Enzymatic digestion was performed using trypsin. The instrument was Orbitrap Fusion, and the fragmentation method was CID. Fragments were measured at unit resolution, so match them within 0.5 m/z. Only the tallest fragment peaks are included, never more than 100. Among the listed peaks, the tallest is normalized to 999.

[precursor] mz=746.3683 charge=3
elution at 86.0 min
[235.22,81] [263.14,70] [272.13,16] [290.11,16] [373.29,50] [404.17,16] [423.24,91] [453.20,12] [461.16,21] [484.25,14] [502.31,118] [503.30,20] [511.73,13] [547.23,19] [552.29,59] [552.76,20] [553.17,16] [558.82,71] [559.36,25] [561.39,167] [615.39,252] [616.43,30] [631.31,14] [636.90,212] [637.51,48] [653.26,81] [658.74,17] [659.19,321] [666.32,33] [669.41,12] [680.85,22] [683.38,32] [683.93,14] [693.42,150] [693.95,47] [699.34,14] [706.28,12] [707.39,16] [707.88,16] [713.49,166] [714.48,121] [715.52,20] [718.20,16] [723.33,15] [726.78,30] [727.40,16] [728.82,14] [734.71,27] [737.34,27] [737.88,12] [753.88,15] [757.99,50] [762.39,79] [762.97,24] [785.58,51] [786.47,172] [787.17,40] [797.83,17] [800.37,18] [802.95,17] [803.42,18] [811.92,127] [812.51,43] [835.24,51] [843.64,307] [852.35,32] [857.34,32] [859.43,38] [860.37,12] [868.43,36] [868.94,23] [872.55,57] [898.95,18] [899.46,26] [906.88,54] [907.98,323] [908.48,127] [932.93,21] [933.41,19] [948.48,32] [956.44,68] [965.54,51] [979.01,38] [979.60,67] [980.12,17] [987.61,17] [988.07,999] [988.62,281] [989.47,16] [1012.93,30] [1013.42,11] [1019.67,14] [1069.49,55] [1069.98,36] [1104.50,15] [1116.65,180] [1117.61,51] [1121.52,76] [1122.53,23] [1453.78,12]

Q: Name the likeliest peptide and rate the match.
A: VYC(cam)ENGELRPFSAVIETPR
Assignment confidence: firm
Other candidates: -

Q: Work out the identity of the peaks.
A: y(17)^2+ at 988.07; y(16)^2+ at 907.98; y(17)^3+ at 659.19; y(15)^2+ at 843.64; y(5) at 615.39; y(11)^2+ at 636.90; y(10) at 1116.65; y(14)^2+ at 786.47; b(9)^2+ at 561.39; y(18)^3+ at 713.49; y(12)^2+ at 693.42; b(14)^2+ at 811.92; y(6) at 714.48; y(4) at 502.31; b(3) at 423.24; a(2) at 235.22; b(13)^2+ at 762.39; b(9) at 1121.52; y(10)^2+ at 558.82; b(2) at 263.14; b(4) at 552.29; y(8) at 872.55; y(18)^2+ at 1069.49; y(7) at 785.58; y(10) isotope at 1117.61; b(8) at 965.54; y(3) at 373.29; y(13)^2+ at 757.99; b(15)-H2O^2+ at 859.43; y(17)-H2O^2+ at 979.01; b(15)^2+ at 868.43; b(5) at 666.32; b(8)-NH3 at 948.48; b(11)^2+ at 683.38; b(7) at 852.35; y(5) isotope at 616.43; b(12)^2+ at 726.78; b(9) isotope at 1122.53; b(16)^2+ at 932.93; y(4) isotope at 503.30; y(6) isotope at 715.52

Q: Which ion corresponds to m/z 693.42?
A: Peak m/z 693.42 -> y(12)^2+: the last 12 residues (LRPFSAVIETPR), charge 2+.

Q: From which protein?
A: Beta-mannosidase (AB1Y20_017485, A0AB34JNK7), residues 138 to 156.

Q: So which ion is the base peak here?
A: The signal at m/z 988.07 is annotated y(17)^2+: the last 17 residues (CENGELRPFSAVIETPR), charge 2+.